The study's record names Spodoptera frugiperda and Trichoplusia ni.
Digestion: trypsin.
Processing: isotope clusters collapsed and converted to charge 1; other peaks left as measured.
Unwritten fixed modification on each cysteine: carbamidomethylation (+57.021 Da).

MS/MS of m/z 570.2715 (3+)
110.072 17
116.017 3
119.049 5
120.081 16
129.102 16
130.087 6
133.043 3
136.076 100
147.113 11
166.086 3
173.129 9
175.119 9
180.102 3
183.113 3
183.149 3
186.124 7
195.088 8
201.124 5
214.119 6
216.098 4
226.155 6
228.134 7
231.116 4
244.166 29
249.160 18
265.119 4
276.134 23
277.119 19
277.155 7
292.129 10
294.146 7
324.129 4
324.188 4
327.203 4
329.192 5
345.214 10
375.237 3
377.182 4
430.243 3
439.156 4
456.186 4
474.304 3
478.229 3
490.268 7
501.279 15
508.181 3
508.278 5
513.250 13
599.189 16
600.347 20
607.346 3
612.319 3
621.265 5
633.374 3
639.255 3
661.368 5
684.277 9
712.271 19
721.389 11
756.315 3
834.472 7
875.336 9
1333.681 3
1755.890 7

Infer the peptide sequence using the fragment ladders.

Precursor neutral mass is 1707.793 Da (m/z 570.2715, charge state 3+).

The y ions, taken from the C-terminus, build up from water plus a proton (19.018):
y1 147.113: +128.095 = K
y2 244.166: +97.053 = P
y3 345.214: +101.048 = T
y4 508.278: +163.064 = Y
y5 607.346: +99.068 = V
y6 721.389: +114.043 = N
y7 834.472: +113.083 = L/I
Interval from the last y ion to the full peptide (MH+): 874.33 = an unresolved gap

b ladder, starting at 1.007 for a proton, read from the N-terminus:
b2 195.088: +194.081 = a gap consistent with G + H
b3 324.129: +129.041 = E
b4 439.156: +115.027 = D
b5 599.189: +160.033 = C(+57.02)
b6 712.271: +113.082 = L/I
b7 875.336: +163.065 = Y

From these steps alone: [gap 194.081]EDCLYLNVYTPK. Each L may be isoleucine.

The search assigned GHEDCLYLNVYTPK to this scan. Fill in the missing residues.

GH accounts for the 194.081 gap (calc. 194.080).
Whole peptide: calculated 1707.793 Da, measured 1707.793.

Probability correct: 99%
Peak labels:
147.113,y1
244.166,y2
345.214,y3
508.278,y4
607.346,y5
721.389,y6
834.472,y7
195.088,b2
324.129,b3
439.156,b4
599.189,b5
712.271,b6
875.336,b7
129.102,y1-H2O
130.087,y1-NH3
226.155,y2-H2O
327.203,y3-H2O
490.268,y4-H2O
684.277,a6
186.124,NV-CO internal
214.119,NV internal
228.134,LN internal
249.160,LY-CO internal
265.119,YT internal
277.155,LY internal
377.182,NVY internal
478.229,NVYT internal
110.072,Imm-H
133.043,Imm-C(cam)
136.076,Imm-Y